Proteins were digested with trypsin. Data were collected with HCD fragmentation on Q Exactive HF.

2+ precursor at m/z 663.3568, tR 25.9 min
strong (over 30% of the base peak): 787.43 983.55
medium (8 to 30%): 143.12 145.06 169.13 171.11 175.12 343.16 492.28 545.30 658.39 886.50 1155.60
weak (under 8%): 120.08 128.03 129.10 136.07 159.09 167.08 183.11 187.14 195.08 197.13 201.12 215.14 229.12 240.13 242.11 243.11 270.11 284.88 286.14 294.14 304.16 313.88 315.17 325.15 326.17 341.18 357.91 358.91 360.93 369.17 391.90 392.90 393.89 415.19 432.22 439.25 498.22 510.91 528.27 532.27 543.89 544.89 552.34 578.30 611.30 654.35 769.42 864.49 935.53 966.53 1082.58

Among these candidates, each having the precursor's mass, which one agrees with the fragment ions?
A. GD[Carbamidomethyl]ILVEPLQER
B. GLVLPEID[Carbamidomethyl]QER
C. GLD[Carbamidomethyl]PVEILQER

C: GLD[Carbamidomethyl]PVEILQER.

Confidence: 90%
Identified fragments: y1 = 175.12, y2 = 304.16, y3 = 432.22, y4 = 545.30, y5 = 658.39, y6 = 787.43, y7 = 886.50, y8 = 983.55, y8++ = 492.28, y9 = 1155.60, y9++ = 578.30, b2 = 171.11, b3 = 343.16, y3-NH3 = 415.19, y4-NH3 = 528.27, y6-H2O = 769.42, y8-NH3 = 966.53, b3-H2O = 325.15, a2 = 143.12, a3 = 315.17, precursor-H2O++ = 654.35, int. PV-CO = 169.13, int. PV = 197.13, int. VE-CO = 201.12, int. VE = 229.12, int. D[Carbamidomethyl]P-CO = 242.11, int. D[Carbamidomethyl]P = 270.11, int. LD[Carbamidomethyl] = 286.14, int. PVE = 326.17, int. D[Carbamidomethyl]PV = 369.17, int. PVEI = 439.25, int. D[Carbamidomethyl]PVE = 498.22, int. PVEIL = 552.34